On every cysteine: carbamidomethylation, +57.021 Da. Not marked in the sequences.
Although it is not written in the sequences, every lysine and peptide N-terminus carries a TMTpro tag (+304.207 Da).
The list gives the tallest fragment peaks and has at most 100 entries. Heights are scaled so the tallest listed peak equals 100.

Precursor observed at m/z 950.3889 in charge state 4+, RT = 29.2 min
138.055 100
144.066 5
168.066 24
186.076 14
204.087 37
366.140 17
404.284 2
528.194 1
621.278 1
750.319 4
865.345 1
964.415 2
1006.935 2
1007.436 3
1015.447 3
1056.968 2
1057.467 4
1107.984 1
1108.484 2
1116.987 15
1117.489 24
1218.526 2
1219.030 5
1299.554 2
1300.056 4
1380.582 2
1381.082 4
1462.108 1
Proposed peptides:
#1 VNGSCEDVDECATGGR, glycosylated (about 1769 Da of glycan, composition uncertain) (90%)
Observed mass: 3797.526 Da
Peak identities: HexNAc fragment oxonium (138.055); HexNAc fragment oxonium (144.066); HexNAc-2H2O oxonium (168.066); HexNAc-H2O oxonium (186.076); HexNAc oxonium (204.087); HexHexNAc oxonium (366.140); b1 (404.284); Hex2HexNAc oxonium (528.194); y6 (621.278); y7 (750.319); y8 (865.345); y9 (964.415); Y0 2+ (1015.447); Y1 2+ (1116.987); Y1 2+ 13C (1117.489); Y2 2+ (1218.526); Y2 2+ 13C (1219.030); Y3 2+ (1299.554); Y3 2+ 13C (1300.056); Y4 2+ (1380.582); Y4 2+ 13C (1381.082)

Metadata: The sample was prepared from Homo sapiens. Conditions of this sample: material: aortic valve leaflet; extract: guanidine HCl extract, glycopeptide enriched (HILIC-Z); multiplexed groups: control valve, noncalcified and calcified regions of diseased valve, pooled reference. Digestion enzyme: trypsin. Fragmentation by HCD; spectra measured on Orbitrap Ascend.